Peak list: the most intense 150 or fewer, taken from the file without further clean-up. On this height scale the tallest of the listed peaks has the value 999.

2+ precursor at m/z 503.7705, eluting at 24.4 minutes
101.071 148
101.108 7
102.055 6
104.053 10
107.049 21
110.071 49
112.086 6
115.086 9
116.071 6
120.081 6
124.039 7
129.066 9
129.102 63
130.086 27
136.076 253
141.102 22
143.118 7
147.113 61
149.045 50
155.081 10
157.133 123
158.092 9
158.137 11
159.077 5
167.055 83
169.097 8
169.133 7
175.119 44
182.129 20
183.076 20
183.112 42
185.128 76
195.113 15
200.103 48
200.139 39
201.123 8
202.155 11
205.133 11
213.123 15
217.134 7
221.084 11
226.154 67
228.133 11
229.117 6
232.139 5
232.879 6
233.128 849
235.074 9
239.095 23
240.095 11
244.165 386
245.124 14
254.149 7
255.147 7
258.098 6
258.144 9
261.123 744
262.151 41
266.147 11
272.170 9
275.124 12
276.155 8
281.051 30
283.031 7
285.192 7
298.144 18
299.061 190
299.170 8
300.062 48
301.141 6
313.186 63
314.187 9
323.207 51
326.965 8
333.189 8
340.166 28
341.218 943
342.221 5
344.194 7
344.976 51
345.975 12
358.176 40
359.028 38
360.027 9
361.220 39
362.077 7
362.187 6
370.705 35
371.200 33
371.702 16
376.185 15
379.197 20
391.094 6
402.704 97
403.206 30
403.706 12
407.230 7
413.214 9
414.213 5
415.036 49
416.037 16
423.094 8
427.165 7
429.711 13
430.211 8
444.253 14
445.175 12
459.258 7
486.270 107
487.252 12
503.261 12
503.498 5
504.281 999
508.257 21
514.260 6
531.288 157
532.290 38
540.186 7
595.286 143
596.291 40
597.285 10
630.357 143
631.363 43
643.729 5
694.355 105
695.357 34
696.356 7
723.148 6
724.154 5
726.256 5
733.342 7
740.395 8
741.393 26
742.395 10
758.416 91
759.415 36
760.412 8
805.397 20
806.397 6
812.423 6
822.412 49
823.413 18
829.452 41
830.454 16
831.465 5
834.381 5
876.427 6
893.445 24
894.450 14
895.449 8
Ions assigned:
175.119	y(1) +R
262.151	y(2) +S
361.220	y(3) +V
508.257	y(4) +M[Oxidation]
595.286	y(5) +S
298.144	y(5)++
694.355	y(6) +V
822.412	y(7) +Q
893.445	y(8) +A
185.128	b(2) +LA
313.186	b(3) +Q
158.092	y(1)-NH3
245.124	y(2)-NH3
344.194	y(3)-NH3
444.253	y(4)-CH4SO
531.288	y(5)-CH4SO
266.147	y(5)-CH4SO++
630.357	y(6)-CH4SO
758.416	y(7)-CH4SO
402.704	y(7)-H2O++
829.452	y(8)-CH4SO
876.427	y(8)-NH3
157.133	a(2)
285.192	a(3)
101.071	immonium Q
104.053	immonium M
112.086	immonium R-NH3
158.137	a(2) isotope
314.187	b(3) isotope
403.206	y(7)-H2O++ isotope
403.706	y(7)-H2O++ 2nd isotope
532.290	y(5)-CH4SO isotope
596.291	y(5) isotope
631.363	y(6)-CH4SO isotope
695.357	y(6) isotope
696.356	y(6) 2nd isotope
759.415	y(7)-CH4SO isotope
760.412	y(7)-CH4SO 2nd isotope
823.413	y(7) isotope
830.454	y(8)-CH4SO isotope
894.450	y(8) isotope
895.449	y(8) 2nd isotope
Possible peptides: {"LAQVSM[Oxidation]VSR": "high, 90%"}
Formula: C41H75N13O14S
Error: -1.3 ppm
Intensity explained: 23%
Bonds covered: 8 of 8
Neutral mass: 1005.526 Da
Stretches of unproven order: none

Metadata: The sample was sourced from Arabidopsis thaliana. Experimental condition: material: immunoprecipitated protein; extract: immunoprecipitation, tryptic digest. The enzyme used for digestion was trypsin. Note that the data were acquired on Q Exactive HF with HCD fragmentation.